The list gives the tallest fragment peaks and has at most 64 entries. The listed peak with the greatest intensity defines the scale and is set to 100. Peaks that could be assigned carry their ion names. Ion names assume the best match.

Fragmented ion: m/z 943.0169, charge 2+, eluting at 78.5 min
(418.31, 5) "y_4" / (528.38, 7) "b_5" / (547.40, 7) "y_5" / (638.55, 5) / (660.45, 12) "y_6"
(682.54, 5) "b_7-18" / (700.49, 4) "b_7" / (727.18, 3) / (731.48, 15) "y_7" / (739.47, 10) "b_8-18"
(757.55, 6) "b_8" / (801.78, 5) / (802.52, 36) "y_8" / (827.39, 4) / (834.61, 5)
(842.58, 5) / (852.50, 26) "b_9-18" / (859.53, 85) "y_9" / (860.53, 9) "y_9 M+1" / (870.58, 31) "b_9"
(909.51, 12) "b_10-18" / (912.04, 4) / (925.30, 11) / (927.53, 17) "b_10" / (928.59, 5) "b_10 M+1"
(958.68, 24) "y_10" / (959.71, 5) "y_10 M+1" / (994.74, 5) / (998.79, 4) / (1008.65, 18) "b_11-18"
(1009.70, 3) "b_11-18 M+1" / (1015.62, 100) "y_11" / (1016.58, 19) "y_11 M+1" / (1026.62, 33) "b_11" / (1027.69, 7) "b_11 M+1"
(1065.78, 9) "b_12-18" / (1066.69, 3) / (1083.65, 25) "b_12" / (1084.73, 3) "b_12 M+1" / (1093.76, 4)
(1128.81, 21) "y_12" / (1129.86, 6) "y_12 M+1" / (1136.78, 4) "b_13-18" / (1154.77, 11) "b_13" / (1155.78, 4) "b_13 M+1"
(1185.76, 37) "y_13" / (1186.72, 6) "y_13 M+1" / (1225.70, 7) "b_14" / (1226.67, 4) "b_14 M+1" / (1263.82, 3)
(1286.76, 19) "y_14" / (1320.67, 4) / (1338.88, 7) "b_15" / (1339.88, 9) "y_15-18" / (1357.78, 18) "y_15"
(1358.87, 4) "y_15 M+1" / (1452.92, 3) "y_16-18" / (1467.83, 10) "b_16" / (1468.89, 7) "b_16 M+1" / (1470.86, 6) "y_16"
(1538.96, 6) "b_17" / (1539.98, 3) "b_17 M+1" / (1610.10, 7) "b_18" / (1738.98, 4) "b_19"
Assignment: DVSIIATGIGVGAALEAAEK (firm, 99%)
PTMs: none; Elemental formula: C82H141N21O29; Calculated monoisotopic mass: 1884.0204 Da; Precursor mass error: -0.6 ppm; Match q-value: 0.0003; From protein: Transketolase (SAMN02745229_00876, A0A1M5V571); Position in protein: 194-213; Observed mass: 1884.019 Da

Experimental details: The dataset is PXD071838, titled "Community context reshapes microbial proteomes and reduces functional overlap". Seven gut bacterial species were grown in YCFA medium with wheat straw fiber or fructose as single cultures, pairwise cultures and four-member consortia to test how community partners reshape each species' proteome. Cell pellets and culture supernatants were profiled by GeLC-MS/MS or fractionated shotgun proteomics. The proteins had been digested by trypsin. Dissociation method: CID. The fragment scans are low resolution (about ±0.5 m/z).